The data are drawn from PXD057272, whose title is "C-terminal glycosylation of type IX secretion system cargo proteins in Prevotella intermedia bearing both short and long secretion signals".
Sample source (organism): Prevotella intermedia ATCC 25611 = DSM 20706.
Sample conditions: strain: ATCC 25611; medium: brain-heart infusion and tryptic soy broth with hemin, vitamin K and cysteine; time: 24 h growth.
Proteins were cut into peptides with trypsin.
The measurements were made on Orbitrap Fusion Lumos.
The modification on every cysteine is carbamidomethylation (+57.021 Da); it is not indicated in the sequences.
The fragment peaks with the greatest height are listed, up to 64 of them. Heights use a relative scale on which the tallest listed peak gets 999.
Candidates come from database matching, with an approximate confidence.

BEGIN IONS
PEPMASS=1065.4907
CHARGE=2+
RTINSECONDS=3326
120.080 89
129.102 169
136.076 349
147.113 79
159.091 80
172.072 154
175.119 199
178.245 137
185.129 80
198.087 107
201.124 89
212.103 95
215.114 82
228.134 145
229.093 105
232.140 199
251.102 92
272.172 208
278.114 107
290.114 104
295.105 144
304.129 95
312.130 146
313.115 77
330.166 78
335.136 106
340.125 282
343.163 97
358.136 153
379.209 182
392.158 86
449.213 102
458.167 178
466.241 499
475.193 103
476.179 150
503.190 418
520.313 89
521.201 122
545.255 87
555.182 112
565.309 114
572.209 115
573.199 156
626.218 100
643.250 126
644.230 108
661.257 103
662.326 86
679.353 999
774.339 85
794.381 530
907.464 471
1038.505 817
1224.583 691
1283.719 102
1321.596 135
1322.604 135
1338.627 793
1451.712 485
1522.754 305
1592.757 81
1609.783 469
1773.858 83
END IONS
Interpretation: EGGNYSALNWMIDNVSFGR [confident]
Monoisotopic mass: 2128.9636 Da
Mass error: +1.5 ppm
Cleavages seen: 15 of 18
Measured neutral mass: 2128.967 Da
Residues the ladder does not order: E1-N4
Fragment ions: 679.353 y6, 1038.505 y9, 1338.627 y11, 1224.583 y10, 794.381 y7, 466.241 y4, 1451.712 y12, 907.464 y8, 1609.783 y14, 503.190 b5-H2O, 136.076 imm(Y), 1522.754 y13, 340.125 b4-H2O, 175.119 y1, 232.140 y2, 379.209 y3, 172.072 int. GN, 358.136 b4, 228.134 int. LN, 1321.596 y11-NH3, 1322.604 y11-NH3 13C, 521.201 b5, 565.309 y5, 278.114 int. NY, 335.136 int. GNY, 229.093 int. GGN, 661.257 b7-H2O, 449.213 y4-NH3, 343.163 int. IDN, 251.102 int. YS, 120.080 imm(F), 545.255 int. LNWM, 662.326 y6-NH3, 392.158 int. GGNY, 774.339 b8-H2O, 215.114 y2-NH3, 1592.757 y14-NH3, 159.091 imm(W), 185.129 int. AL